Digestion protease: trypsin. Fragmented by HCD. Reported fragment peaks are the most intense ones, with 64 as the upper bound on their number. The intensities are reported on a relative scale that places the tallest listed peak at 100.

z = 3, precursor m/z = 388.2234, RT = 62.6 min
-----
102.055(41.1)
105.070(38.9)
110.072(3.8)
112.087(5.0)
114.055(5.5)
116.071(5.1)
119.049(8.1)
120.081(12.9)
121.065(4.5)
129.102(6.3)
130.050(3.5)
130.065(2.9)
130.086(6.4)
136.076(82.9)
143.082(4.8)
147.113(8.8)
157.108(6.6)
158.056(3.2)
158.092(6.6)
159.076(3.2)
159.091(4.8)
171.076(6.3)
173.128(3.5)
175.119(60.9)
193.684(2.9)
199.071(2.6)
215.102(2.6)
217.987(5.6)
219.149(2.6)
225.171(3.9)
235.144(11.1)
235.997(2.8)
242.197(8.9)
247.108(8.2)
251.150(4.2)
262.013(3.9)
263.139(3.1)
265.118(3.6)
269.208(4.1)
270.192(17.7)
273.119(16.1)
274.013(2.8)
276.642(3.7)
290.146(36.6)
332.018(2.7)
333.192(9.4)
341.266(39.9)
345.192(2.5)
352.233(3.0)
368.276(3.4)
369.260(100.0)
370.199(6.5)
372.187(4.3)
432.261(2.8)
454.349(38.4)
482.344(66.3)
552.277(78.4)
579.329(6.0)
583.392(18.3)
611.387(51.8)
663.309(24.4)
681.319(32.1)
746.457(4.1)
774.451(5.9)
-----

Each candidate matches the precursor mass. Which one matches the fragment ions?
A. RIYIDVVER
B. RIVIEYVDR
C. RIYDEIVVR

B, which is RIVIEYVDR. Compare the matched b and y ions: 2 for A, 10 for B and 2 for C.

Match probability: 99%
Ions assigned: b3 at 369.260 | imm Y at 136.076 | y4 at 552.277 | b4 at 482.344 | y1 at 175.119 | b5 at 611.387 | imm E at 102.055 | a3 at 341.266 | a4 at 454.349 | y2 at 290.146 | y5 at 681.319 | y5-18 at 663.309 | a5 at 583.392 | b2 at 270.192 | y2-17 at 273.119 | internal-YV-28 at 235.144 | a2 at 242.197 | y1-18 at 157.108 | y1-17 at 158.092 | b6 at 774.451 | imm R-17 at 112.087 | y3-17 at 372.187 | a6 at 746.457 | y4^2+ at 276.642 | internal-YV at 263.139 | b3-17 at 352.233 | internal-VD at 215.102